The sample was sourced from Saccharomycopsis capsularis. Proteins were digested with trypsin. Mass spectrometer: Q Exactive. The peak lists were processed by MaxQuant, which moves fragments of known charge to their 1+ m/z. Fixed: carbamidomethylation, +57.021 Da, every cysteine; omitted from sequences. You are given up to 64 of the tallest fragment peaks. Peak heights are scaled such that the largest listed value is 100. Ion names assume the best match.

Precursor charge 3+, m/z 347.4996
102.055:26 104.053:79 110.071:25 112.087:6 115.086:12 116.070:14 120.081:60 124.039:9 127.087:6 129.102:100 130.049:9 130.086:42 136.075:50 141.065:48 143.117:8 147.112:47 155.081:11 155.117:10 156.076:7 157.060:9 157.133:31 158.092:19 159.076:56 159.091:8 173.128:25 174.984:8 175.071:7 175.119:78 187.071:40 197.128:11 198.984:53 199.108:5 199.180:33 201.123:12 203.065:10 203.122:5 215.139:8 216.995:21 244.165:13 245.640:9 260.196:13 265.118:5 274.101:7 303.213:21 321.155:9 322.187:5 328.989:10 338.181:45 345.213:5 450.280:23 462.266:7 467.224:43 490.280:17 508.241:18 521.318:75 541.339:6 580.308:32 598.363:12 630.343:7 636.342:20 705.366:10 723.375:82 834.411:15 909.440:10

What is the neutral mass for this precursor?
Neutral mass: 1039.477 Da; formula: (m/z − 1.00728) × 3.

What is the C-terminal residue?
R, that is, arginine.

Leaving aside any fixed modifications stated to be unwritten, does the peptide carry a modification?
No, there is none to report.

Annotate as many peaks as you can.
102.055: Imm-E, 104.053: Imm-M, 112.087: Imm-R-NH3, 120.081: Imm-F, 158.092: y1-NH3, 175.119: y1, 274.101: internal GES, 303.213: y2, 450.280: y3, 521.318: y4, 636.342: y5, 705.366: y6-H2O, 723.375: y6, 834.411: y7-H2O, 909.440: y8

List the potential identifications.
MGESDAFKR (confident)

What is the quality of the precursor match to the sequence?
The deviation from the calculated m/z of 347.4992 is +1.2 ppm.

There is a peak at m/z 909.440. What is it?
The peak at m/z 909.440 is y8: the last 8 residues (GESDAFKR), charge 1+.

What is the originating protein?
Mitochondrial import inner membrane translocase subunit TIM44 (DASC09_059430, A0AAV5QV58, Saccharomycopsis crataegensis), residues 94 to 102.

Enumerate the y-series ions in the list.
y1, y2, y3, y4, y5, y6 and y8.